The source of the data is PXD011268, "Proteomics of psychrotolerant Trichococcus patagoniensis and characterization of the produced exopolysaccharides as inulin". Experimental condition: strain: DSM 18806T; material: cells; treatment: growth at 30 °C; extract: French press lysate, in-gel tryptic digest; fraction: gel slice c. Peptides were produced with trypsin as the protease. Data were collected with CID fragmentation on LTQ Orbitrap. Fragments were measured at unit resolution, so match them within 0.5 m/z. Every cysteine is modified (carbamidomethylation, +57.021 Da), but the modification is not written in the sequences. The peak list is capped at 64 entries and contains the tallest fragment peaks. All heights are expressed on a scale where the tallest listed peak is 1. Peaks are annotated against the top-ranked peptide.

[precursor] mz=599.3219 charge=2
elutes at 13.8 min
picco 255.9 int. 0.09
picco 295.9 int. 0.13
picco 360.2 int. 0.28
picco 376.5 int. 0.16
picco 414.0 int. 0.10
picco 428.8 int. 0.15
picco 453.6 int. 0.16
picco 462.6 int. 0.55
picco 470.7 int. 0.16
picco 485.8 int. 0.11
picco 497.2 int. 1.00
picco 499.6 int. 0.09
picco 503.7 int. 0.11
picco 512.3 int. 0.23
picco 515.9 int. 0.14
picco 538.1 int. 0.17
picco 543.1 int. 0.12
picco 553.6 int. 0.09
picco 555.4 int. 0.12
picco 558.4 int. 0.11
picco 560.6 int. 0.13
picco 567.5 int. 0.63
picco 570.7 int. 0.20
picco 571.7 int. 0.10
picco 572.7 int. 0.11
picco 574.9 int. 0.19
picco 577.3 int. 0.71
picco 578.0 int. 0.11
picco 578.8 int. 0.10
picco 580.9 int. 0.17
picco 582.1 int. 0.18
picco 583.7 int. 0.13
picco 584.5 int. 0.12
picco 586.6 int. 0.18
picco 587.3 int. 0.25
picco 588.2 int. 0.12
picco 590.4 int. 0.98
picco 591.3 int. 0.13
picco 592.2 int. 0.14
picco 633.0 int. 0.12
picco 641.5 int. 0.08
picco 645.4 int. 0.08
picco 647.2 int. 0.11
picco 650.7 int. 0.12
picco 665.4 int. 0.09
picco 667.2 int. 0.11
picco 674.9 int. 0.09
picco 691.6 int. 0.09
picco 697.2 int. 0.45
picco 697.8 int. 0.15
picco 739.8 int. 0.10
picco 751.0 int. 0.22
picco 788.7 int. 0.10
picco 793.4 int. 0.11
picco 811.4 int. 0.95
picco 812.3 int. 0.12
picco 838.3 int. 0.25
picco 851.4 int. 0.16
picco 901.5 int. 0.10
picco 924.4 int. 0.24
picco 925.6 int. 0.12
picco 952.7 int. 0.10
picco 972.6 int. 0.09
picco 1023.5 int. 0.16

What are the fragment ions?
360.2 = y3; 497.2 = y4; 697.2 = y6; 811.4 = y7; 924.4 = y8; 462.6 = y8++; 838.3 = b8; 512.3 = y9++ or b10++; 1023.5 = y9 or b10; 590.4 = parent-H2O++; 812.3 = y7 13C; 925.6 = y8 13C

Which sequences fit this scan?
SSVINTVHNAR, 99%

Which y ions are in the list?
y3, y4, y6, y7 and y8.